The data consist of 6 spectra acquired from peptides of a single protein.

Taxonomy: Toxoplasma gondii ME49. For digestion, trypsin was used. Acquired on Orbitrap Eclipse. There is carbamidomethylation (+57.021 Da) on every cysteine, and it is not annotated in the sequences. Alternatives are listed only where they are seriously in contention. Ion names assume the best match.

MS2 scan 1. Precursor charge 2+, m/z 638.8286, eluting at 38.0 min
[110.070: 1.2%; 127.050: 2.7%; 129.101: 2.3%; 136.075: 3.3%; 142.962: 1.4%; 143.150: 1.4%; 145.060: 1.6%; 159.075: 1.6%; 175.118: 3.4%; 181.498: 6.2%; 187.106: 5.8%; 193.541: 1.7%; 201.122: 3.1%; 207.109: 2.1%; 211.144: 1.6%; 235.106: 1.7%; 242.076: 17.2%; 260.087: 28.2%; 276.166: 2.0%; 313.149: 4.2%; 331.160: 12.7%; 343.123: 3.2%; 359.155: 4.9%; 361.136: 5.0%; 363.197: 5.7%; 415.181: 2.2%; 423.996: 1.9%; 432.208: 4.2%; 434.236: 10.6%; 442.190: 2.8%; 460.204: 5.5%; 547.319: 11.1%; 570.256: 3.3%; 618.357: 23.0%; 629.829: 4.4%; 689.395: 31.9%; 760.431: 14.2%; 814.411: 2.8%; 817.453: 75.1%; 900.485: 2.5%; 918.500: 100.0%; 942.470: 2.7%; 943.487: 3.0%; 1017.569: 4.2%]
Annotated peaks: 175.118 is y1 +R, 276.166 is y2 +T, 363.197 is y3 +S, 434.236 is y4 +A, 547.319 is y5 +L, 618.357 is y6 +A, 689.395 is y7 +A, 760.431 is y8 +A, 817.453 is y9 +G, 918.500 is y10 +T, 1017.569 is y11 +V, 145.060 is b2 +GS, 260.087 is b3 +D, 359.155 is b4 +V, 460.204 is b5 +T, 900.485 is y10-18, 127.050 is b2-18, 242.076 is b3-18, 442.190 is b5-18, 570.256 is b7-18, 331.160 is a4, 432.208 is a5, 159.075 is TG internal, 201.122 is VT internal
Candidates, best first:
1) GSDVTGAAALASTR	secure, 99%

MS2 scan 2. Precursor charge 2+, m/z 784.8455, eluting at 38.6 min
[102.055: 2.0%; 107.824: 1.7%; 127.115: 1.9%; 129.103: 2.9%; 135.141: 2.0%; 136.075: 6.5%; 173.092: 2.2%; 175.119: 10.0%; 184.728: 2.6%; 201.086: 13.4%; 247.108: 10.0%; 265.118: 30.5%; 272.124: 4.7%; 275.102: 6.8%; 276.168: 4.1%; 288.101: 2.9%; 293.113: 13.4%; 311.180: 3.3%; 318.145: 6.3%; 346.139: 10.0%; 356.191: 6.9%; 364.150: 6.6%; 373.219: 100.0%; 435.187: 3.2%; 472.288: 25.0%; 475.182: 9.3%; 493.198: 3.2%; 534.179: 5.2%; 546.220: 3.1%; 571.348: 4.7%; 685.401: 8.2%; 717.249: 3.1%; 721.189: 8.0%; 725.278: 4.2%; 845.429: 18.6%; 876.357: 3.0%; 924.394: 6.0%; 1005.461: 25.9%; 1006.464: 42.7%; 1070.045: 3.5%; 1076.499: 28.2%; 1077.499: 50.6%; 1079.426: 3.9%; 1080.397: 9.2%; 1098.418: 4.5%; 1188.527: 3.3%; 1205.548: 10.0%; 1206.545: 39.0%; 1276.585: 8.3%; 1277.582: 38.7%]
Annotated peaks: 175.119 is y1 +R, 276.168 is y2 +T, 373.219 is y3 +P, 472.288 is y4 +V, 571.348 is y5 +V, 685.401 is y6 +N, 845.429 is y7 +C, 1005.461 is y8 +C, 1076.499 is y9 +A, 1205.548 is y10 +E, 1276.585 is y11 +A, 293.113 is b2 +EY, 364.150 is b3 +A, 493.198 is b4 +E, 356.191 is y3-17, 1188.527 is y10-17, 275.102 is b2-18, 346.139 is b3-18, 475.182 is b4-18, 546.220 is b5-18, 102.055 is a1, 265.118 is a2, 173.092 is AE-28 internal, 201.086 is AE internal, 272.124 is AEA internal, 435.187 is YAEA internal, 534.179 is CCNV internal, 136.075 is imm(Y)
Candidates, best first:
1) EYAEACCNVVPTR	secure, 99%

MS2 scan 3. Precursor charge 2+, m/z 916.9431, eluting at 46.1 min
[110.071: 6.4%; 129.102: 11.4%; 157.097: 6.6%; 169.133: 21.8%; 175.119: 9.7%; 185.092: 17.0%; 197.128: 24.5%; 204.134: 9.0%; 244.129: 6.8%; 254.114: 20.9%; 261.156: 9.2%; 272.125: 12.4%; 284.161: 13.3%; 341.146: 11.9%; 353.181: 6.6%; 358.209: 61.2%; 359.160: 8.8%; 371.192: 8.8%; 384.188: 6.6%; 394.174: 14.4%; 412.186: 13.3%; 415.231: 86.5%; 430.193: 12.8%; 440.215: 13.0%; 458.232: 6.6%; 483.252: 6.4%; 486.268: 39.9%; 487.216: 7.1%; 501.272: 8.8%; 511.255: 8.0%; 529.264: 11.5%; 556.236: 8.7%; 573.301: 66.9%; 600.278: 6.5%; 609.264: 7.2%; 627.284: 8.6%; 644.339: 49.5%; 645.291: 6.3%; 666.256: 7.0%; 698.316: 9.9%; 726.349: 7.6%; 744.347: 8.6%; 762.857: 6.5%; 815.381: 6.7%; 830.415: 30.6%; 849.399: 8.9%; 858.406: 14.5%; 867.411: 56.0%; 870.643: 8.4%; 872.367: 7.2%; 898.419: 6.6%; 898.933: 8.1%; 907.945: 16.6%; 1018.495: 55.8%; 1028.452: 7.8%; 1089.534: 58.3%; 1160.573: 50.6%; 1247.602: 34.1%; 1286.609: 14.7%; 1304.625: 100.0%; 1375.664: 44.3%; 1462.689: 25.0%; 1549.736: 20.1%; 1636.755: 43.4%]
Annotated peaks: 204.134 is y2 +GK, 261.156 is y3 +G, 358.209 is y4 +P, 415.231 is y5 +G, 486.268 is y6 +A, 573.301 is y7 +S, 644.339 is y8 +A, 830.415 is y9 +W, 1018.495 is y11 +TS, 1089.534 is y12 +A, 1160.573 is y13 +A, 1247.602 is y14 +S, 1304.625 is y15 +G, 1375.664 is y16 +A, 1462.689 is y17 +S, 1549.736 is y18 +S, 1636.755 is y19 +S, 867.411 is y20^2+ +P, 197.128 is b2 +VP, 284.161 is b3 +S, 371.192 is b4 +S, 529.264 is b6 +SA, 744.347 is b9 +GSA, 129.102 is y1-18, 244.129 is y3-17, 1286.609 is y15-18, 858.406 is y20-18^2+, 353.181 is b4-18, 440.215 is b5-18, 511.255 is b6-18, 726.349 is b9-18, 898.419 is b11-18, 169.133 is a2, 907.945 is parent-18^2+, 157.097 is PS-28 internal, 185.092 is PS internal, 254.114 is PSS-18 internal, 272.125 is PSS internal, 359.160 is PSSS internal, 430.193 is PSSSA internal, 487.216 is PSSSAG internal
Candidates, best first:
1) VPSSSAGSAATSWASAGPGGK	secure, 99%

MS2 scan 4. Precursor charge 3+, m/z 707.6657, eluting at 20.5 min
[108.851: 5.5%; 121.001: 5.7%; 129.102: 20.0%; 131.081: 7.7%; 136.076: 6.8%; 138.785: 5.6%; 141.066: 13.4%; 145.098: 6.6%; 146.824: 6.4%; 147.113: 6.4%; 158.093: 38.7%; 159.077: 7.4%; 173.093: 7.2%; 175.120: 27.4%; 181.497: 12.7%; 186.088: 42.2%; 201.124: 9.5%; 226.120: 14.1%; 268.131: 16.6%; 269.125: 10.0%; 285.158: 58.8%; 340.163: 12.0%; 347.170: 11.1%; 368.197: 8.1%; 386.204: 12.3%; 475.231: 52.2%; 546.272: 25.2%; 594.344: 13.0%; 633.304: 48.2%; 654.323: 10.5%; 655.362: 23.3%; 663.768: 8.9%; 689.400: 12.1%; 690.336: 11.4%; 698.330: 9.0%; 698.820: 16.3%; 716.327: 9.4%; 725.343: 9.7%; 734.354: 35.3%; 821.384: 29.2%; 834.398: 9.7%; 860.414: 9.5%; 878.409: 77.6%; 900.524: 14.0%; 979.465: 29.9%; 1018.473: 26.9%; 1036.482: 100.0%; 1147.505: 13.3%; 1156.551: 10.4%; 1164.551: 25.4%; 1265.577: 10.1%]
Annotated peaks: 175.120 is y1 +R, 347.170 is y3 +GD, 475.231 is y5 +GA, 546.272 is y6 +A, 633.304 is y7 +S, 734.354 is y8 +T, 821.384 is y9 +S, 878.409 is y10 +G, 979.465 is y11 +T, 1036.482 is y12 +G, 1164.551 is y13 +Q, 1265.577 is y14 +T, 725.343 is y16^2+ +PS, 186.088 is b2 +NA, 285.158 is b3 +V, 386.204 is b4 +T, 716.327 is y8-18, 1018.473 is y12-18, 1147.505 is y13-17, 268.131 is b3-17, 368.197 is b4-18, 654.323 is b8-18, 158.093 is a2, 141.066 is TG-18 internal, 145.098 is TA-28 internal, 159.077 is TG internal, 173.093 is TA internal, 201.124 is VT internal
Candidates, best first:
1) NAVTATGGPSTQGTGSTSAGAGDR	secure, 99%

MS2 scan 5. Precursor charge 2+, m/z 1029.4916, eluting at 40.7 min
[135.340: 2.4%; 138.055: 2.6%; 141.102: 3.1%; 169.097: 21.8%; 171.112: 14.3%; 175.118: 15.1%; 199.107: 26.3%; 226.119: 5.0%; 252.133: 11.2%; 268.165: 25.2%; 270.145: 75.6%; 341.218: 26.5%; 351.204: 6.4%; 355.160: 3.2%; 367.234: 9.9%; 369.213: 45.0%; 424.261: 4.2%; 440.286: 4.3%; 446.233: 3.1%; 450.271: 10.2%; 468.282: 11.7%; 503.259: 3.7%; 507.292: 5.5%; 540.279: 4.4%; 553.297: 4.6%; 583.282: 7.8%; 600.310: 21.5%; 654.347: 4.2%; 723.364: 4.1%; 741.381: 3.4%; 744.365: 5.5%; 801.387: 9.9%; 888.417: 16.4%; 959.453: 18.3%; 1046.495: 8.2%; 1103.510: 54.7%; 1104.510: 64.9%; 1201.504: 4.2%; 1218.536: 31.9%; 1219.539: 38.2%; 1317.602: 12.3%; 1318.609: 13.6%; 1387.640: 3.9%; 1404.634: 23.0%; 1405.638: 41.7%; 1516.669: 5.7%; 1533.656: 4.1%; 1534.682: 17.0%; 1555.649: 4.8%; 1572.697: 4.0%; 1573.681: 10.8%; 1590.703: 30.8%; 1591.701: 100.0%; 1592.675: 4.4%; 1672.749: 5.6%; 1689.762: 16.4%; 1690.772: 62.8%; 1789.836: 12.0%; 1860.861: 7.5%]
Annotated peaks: 175.118 is y1 +R, 446.233 is y4 +AAE, 503.259 is y5 +G, 600.310 is y6 +P, 744.365 is y8 +GS, 801.387 is y9 +G, 888.417 is y10 +S, 959.453 is y11 +A, 1046.495 is y12 +S, 1103.510 is y13 +G, 1218.536 is y14 +D, 1317.602 is y15 +V, 1404.634 is y16 +S, 1590.703 is y18 +GE, 1689.762 is y19 +V, 199.107 is b2 +TP, 270.145 is b3 +A, 369.213 is b4 +V, 468.282 is b5 +V, 654.347 is b7 +GE, 741.381 is b8 +S, 583.282 is y6-17, 1201.504 is y14-17, 1516.669 is y17-17, 1572.697 is y18-18, 1573.681 is y18-17, 1672.749 is y19-17, 252.133 is b3-18, 351.204 is b4-18, 450.271 is b5-18, 507.292 is b6-18, 723.364 is b8-18, 171.112 is a2, 341.218 is a4, 440.286 is a5, 141.102 is PA-28 internal, 169.097 is PA internal, 226.119 is PGA internal, 268.165 is PAV internal, 367.234 is PAVV internal, 553.297 is PAVVGE internal, 1104.510 is y13 isotope, 1219.539 is y14 isotope, 1318.609 is y15 isotope
Candidates, best first:
1) TPAVVGESVDGSASGGSPGAAER	secure, 99%

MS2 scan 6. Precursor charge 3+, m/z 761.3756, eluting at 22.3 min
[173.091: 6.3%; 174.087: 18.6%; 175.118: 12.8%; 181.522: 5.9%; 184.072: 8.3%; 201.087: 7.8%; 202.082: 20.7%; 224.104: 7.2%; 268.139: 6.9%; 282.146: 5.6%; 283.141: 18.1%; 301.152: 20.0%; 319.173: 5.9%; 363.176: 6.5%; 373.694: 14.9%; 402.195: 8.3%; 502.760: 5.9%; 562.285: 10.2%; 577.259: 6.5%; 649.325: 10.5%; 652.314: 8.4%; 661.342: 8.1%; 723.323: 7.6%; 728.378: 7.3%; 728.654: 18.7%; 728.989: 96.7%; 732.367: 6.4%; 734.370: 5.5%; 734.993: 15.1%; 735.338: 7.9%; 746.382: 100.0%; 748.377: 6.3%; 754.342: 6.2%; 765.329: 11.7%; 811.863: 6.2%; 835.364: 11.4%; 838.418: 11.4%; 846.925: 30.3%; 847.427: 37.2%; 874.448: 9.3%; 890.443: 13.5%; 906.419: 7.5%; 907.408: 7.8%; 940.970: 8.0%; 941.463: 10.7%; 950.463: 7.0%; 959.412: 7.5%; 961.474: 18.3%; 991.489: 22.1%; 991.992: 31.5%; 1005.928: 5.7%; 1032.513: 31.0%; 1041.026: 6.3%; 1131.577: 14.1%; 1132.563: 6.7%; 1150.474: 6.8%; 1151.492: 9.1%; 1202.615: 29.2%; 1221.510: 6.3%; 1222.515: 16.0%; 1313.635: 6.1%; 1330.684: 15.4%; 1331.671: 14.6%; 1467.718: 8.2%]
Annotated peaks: 175.118 is y1 +R, 319.173 is y3 +GS, 649.325 is y7, 746.382 is y8 +P, 373.694 is y8^2+, 874.448 is y9 +Q, 961.474 is y10 +S, 1032.513 is y11 +A, 1131.577 is y12 +V, 1202.615 is y13 +A, 1330.684 is y14 +Q, 1467.718 is y15 +H, 734.370 is y15^2+, 846.925 is y18^2+ +PGA, 890.443 is y19^2+ +S, 940.970 is y20^2+ +T, 991.489 is y21^2+ +T, 1041.026 is y22^2+ +V, 202.082 is b2 +NS, 301.152 is b3 +V, 402.195 is b4 +T, 728.378 is y8-18, 1313.635 is y14-17, 838.418 is y18-17^2+, 184.072 is b2-18, 283.141 is b3-18, 174.087 is a2, 363.176 is PGAH internal, 847.427 is y18^2+ isotope, 991.992 is y21^2+ isotope
Candidates, best first:
1) NSVTTSPGAHQAVASQPSGSVGSR	secure, 99%

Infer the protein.
Uncharacterized protein (TGME49_232800, S8EZP4).